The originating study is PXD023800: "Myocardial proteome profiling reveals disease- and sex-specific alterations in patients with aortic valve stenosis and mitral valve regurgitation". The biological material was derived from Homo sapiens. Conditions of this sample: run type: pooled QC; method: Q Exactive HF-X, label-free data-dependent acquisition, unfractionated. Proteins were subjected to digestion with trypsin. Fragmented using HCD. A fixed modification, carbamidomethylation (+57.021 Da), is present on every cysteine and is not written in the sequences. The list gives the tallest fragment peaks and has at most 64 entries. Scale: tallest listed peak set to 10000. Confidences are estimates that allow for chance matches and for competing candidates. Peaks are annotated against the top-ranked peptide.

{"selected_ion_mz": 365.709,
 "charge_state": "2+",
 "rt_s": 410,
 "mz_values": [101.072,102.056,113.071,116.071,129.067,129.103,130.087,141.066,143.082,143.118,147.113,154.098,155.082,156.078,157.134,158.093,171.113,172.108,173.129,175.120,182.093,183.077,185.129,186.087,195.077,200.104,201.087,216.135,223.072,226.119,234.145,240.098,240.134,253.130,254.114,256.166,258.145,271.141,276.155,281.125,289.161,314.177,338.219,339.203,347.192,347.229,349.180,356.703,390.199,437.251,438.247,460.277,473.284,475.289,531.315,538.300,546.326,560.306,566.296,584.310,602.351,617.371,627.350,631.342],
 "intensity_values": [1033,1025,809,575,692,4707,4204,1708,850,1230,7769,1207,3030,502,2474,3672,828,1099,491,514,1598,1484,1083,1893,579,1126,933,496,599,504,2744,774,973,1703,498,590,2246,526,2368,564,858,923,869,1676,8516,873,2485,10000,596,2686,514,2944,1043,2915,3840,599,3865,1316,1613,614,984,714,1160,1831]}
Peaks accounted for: 147.11: y1; 276.16: y2; 347.19: y3; 460.28: y4; 531.32: y5; 602.35: y6; 200.10: b2; 271.14: b3; 584.31: b6; 129.10: y1-H2O; 130.09: y1-NH3; 258.15: y2-H2O; 182.09: b2-H2O; 183.08: b2-NH3; 253.13: b3-H2O; 254.11: b3-NH3; 437.25: b5-H2O; 566.30: b6-H2O; 101.07: a1; 172.11: a2; 356.70: precursor-H2O^2+; 143.08: internal AA; 157.13: internal AI-CO; 185.13: internal AI; 201.09: internal AE; 256.17: internal AAI; 102.06: immonium E
Interpretation: QAAIAEK
Confidence in the match: very strong, 99%
Modified residues: none; Molecular formula: C31H55N9O11; Intensity explained: 60%; Protein match: Myomesin-1 (MYOM1, P52179); Measured neutral mass: 729.403 Da; Order not shown by the fragments: none